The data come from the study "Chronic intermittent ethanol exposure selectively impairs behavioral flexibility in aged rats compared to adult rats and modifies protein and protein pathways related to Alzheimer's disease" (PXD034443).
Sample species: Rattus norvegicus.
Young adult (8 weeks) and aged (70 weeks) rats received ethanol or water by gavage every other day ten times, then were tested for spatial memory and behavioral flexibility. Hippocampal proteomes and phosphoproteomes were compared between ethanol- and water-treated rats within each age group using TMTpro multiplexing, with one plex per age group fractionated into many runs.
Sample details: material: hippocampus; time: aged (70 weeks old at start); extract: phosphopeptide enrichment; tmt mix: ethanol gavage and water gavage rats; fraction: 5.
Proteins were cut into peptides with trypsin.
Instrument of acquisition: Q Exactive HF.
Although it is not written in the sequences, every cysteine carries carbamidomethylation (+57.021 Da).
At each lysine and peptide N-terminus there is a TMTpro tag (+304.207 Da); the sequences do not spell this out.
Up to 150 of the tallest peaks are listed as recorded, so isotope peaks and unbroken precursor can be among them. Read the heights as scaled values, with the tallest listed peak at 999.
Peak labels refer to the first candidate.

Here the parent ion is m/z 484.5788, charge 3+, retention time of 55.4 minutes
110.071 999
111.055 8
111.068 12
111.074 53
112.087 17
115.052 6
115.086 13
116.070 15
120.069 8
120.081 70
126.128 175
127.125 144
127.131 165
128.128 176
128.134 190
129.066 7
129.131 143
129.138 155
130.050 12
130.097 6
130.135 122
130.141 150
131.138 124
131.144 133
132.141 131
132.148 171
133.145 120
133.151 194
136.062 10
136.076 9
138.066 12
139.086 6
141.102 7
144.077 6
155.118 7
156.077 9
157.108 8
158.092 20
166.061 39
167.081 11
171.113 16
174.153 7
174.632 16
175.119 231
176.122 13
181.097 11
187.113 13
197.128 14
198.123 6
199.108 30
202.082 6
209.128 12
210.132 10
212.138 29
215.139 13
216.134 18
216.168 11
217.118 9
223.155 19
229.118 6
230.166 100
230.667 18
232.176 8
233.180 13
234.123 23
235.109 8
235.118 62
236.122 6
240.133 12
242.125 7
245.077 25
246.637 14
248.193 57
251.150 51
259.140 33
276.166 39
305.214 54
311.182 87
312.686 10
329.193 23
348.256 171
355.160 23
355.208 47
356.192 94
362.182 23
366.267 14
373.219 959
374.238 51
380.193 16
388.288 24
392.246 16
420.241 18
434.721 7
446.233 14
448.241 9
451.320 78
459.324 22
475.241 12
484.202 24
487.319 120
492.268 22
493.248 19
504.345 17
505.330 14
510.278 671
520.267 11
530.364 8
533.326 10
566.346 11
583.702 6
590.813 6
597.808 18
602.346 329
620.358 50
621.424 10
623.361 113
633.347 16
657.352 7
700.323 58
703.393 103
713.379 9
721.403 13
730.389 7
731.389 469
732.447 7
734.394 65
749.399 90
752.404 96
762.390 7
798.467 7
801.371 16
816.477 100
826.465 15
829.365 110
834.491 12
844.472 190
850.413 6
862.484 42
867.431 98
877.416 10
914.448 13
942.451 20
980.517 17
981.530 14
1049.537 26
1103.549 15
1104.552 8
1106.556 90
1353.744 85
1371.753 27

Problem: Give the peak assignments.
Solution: [(175.119, "y1"), (276.166, "y2"), (373.219, "y3"), (187.113, "y3(2+)"), (510.278, "y4"), (623.361, "y5"), (752.404, "y6"), (867.431, "y7"), (980.517, "y8"), (700.323, "b3"), (829.365, "b4"), (942.451, "b5"), (157.108, "y1-H2O"), (158.092, "y1-NH3"), (259.140, "y2-NH3"), (355.208, "y3-H2O"), (356.192, "y3-NH3"), (492.268, "y4-H2O"), (493.248, "y4-NH3"), (246.637, "y4-H2O(2+)"), (734.394, "y6-H2O"), (487.319, "b2-H3PO4"), (602.346, "b3-H3PO4"), (731.389, "b4-H3PO4"), (844.472, "b5-H3PO4"), (801.371, "a4"), (914.448, "a5"), (171.113, "PT-CO internal"), (181.097, "PT-H2O internal"), (199.108, "PT internal"), (223.155, "IH-CO internal"), (229.118, "LD internal"), (235.118, "HP internal"), (245.077, "DE internal"), (251.150, "IH internal"), (362.182, "EIH-H2O internal"), (380.193, "EIH internal"), (110.071, "immonium H"), (112.087, "immonium R-NH3"), (305.214, "whole tag"), (126.128, "reporter ion"), (127.125, "reporter ion"), (127.131, "reporter ion"), (128.128, "reporter ion"), (128.134, "reporter ion"), (129.131, "reporter ion"), (129.138, "reporter ion"), (130.135, "reporter ion"), (130.141, "reporter ion"), (131.138, "reporter ion"), (131.144, "reporter ion"), (132.141, "reporter ion"), (132.148, "reporter ion"), (133.145, "reporter ion"), (133.151, "reporter ion"), (111.074, "immonium H 13C"), (176.122, "y1 13C"), (236.122, "HP internal 13C")]

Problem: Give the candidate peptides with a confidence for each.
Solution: S[Phospho]LDEIHPTR (confident)